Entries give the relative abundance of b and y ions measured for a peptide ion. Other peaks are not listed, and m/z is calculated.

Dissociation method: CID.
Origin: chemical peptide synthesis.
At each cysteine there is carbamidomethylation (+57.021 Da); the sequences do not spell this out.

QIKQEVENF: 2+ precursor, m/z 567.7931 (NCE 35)
485.254/100 b(8)++,280.129/88 y(2),409.172/50 y(3),855.457/50 b(7),726.414/38 b(6)
893.436/38 y(7),166.086/25 y(1),428.232/25 b(7)++,503.764/25 y(8)++,508.240/25 y(4)
242.150/12 b(2),969.500/12 b(8)

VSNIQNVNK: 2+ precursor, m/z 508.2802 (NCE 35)
602.326/100 y(5),829.453/58 y(7),474.267/48 y(4),415.230/37 y(7)++,414.235/35 b(4)
715.410/31 y(6),261.156/26 y(2),301.151/20 b(3),916.485/19 y(8),542.293/16 b(5)
458.746/15 y(8)++,755.405/15 b(7),187.108/13 b(2),869.448/10 b(8),360.224/9 y(3)
656.336/6 b(6),147.113/2 y(1)

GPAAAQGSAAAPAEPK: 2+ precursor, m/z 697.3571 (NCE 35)
541.298/100 y(5),1150.549/63 b(14),853.416/57 b(11),898.463/48 y(10),612.335/28 y(6)
244.166/23 y(2),1026.521/23 y(11),1097.559/18 y(12),683.372/15 y(7),754.409/14 y(8)
782.379/14 b(10),841.441/13 y(9),496.251/12 b(6),368.193/9 b(5),226.119/7 b(3)
1021.506/7 b(13),297.156/5 b(4),640.305/5 b(8),711.342/5 b(9),1168.596/5 y(13)
553.273/4 b(7),373.208/3 y(3),668.846/3 y(15)++,444.245/2 y(4),584.801/2 y(13)++
950.469/1 b(12),1239.633/1 y(14)

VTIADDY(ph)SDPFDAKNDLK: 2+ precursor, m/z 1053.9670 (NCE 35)
1004.433/100 y(17)++,524.277/57 y(9)++,688.399/51 y(6),1847.737/28 b(16),1419.535/26 b(12)
953.909/24 y(16)++,897.367/23 y(15)++,861.848/21 y(14)++,980.914/21 b(17)++,1249.606/19 y(11)
1162.574/18 y(10),1492.636/18 y(12),803.426/15 y(7),858.328/15 b(7),804.335/14 y(13)++
945.360/13 b(8),617.362/10 y(5),924.372/10 b(16)++,1060.387/10 b(9),489.267/9 y(4)
809.837/9 b(14)++,1047.547/9 y(9),500.271/8 b(5),615.298/8 b(6),950.494/8 y(8)
1607.662/7 y(13),866.859/6 b(15)++,1304.508/6 b(11),375.224/5 y(3),746.821/5 y(12)++
1618.667/5 b(14),1722.689/5 y(14),385.245/4 b(4),1490.572/4 b(13),1960.821/4 b(17)
1732.710/3 b(15),625.307/2 y(11)++,1157.440/2 b(10),1793.727/2 y(15),1906.811/1 y(16)